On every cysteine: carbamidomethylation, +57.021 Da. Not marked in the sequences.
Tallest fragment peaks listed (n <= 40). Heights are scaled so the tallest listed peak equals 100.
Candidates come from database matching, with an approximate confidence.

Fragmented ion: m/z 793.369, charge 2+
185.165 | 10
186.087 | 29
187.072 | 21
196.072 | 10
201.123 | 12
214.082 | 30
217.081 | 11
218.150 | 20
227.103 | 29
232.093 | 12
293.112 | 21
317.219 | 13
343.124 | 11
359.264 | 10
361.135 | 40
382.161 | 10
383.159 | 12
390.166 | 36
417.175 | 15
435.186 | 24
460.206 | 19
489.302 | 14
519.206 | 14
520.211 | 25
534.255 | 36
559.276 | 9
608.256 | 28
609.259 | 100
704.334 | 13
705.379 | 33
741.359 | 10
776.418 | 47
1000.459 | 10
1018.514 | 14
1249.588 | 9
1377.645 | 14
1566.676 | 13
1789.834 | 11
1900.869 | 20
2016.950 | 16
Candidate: HAGACANQASETAVAK - 0.90
Modified residues: only the fixed ones
Elemental formula: C63H104N22O24S
Calculated mass: 1584.7315 Da
Matched intensity: 21%
Backbone bonds with an ion: 8 of 15
From protein: ATP-citrate synthase (Acly, Q91V92)
Organism: Mus musculus
Precursor neutral mass: 1584.723 Da
Specificity: one end was not made by the enzyme
Fragment matches:
185.165 | 10 "unknown"
186.087 | 29 "unknown"
187.072 | 21 "unknown"
196.072 | 10 "unknown"
201.123 | 12 "y2-NH3"
214.082 | 30 "unknown"
217.081 | 11 "unknown"
218.150 | 20 "y2"
227.103 | 29 "unknown"
232.093 | 12 "unknown"
293.112 | 21 "unknown"
317.219 | 13 "y3"
343.124 | 11 "unknown"
359.264 | 10 "unknown"
361.135 | 40 "unknown"
382.161 | 10 "unknown"
383.159 | 12 "unknown"
390.166 | 36 "unknown"
417.175 | 15 "unknown"
435.186 | 24 "unknown"
460.206 | 19 "unknown"
489.302 | 14 "y5"
519.206 | 14 "unknown"
520.211 | 25 "unknown"
534.255 | 36 "unknown"
559.276 | 9 "unknown"
608.256 | 28 "unknown"
609.259 | 100 "unknown"
704.334 | 13 "unknown"
705.379 | 33 "y7"
741.359 | 10 "unknown"
776.418 | 47 "y8"
1000.459 | 10 "unknown"
1018.514 | 14 "y10"
1249.588 | 9 "y12"
1377.645 | 14 "y14"
1566.676 | 13 "unknown"
1789.834 | 11 "unknown"
1900.869 | 20 "unknown"
2016.950 | 16 "unknown"

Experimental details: The sample was sourced from Mus musculus. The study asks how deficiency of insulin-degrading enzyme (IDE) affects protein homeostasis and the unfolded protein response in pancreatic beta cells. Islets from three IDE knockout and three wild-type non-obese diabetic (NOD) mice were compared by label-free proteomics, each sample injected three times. Sample conditions: strain: NOD; material: pancreatic islets. The peptides result from digestion with trypsin. Mass spectrometer used: timsTOF. Fragment m/z values are singly charged equivalents where a charge could be assigned, and as recorded otherwise.